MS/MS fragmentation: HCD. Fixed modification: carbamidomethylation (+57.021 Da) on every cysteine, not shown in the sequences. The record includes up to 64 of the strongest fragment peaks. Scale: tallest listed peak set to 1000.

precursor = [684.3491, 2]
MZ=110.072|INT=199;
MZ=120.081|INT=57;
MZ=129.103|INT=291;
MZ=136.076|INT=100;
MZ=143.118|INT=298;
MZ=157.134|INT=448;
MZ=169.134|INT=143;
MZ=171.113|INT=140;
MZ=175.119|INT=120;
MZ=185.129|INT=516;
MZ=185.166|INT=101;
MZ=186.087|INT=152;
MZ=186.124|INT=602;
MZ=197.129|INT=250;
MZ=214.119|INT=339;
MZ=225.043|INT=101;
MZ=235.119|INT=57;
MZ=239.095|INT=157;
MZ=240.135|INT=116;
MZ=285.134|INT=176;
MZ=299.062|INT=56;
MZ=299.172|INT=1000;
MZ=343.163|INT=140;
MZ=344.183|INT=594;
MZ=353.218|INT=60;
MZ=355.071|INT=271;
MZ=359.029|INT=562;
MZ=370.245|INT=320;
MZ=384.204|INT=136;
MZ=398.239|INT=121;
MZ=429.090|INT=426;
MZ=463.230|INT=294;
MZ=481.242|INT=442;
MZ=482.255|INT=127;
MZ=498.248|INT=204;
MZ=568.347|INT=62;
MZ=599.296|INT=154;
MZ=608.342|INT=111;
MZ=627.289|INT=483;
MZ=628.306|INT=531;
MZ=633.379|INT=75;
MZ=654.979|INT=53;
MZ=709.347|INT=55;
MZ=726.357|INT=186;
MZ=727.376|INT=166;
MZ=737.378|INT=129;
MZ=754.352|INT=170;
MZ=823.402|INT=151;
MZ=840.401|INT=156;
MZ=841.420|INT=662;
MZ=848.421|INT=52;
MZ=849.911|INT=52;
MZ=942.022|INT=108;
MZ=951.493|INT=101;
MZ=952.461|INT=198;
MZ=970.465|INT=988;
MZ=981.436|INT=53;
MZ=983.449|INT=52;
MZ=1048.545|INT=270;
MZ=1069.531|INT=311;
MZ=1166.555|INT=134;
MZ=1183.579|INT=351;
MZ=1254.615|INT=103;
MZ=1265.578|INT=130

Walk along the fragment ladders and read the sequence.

From precursor m/z 684.3491 and charge 2+, the neutral mass comes to 1366.684 Da.

From the C-terminus, the y series, with water plus one proton (19.018) as its origin:
y(n) 344.183: +325.165 = a gap of unknown composition
y(n) 481.242: +137.059 = H
y(n) 628.306: +147.064 = F
y(n) 727.376: +99.070 = V
y(n) 841.420: +114.044 = N
y(n) 970.465: +129.045 = E
y(n) 1069.531: +99.066 = V
y(n) 1183.579: +114.048 = N
y(n) 1254.615: +71.036 = A
Intact peptide (MH+) less the final y ion: 113.08 = L/I

b ions in order from the N-terminus, measured from a proton (1.007):
b2 185.129: +184.122 = a gap that could be A + L/I
b3 299.172: +114.043 = N
b4 398.239: +99.067 = V

From these steps alone: LANVENVFH<gap 325.165>. Each L may be isoleucine.

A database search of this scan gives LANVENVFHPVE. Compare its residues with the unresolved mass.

Gap 325.165 -> PVE (325.164)
Peptide mass: 1366.688 Da (calculated).

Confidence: very high
What each peak is: 299.172 b3; 970.465 y8; 841.420 y7; 186.124 NV-CO internal; 344.183 y3; 628.306 y5; 185.129 b2; 157.134 a2; 481.242 y4; 1183.579 y10; 214.119 NV internal; 370.245 a4; 1069.531 y9; 463.230 y4-H2O; 197.129 PV internal; 498.248 NVFH internal; 110.072 immonium H; 952.461 y8-H2O; 285.134 FH internal; 727.376 y6; 186.087 AN internal; 823.402 y7-H2O; 169.134 PV-CO internal; 343.163 NVE internal; 384.204 VFH internal; 1166.555 y10-NH3; 398.239 b4; 1254.615 y11; 235.119 HP internal; 120.081 immonium F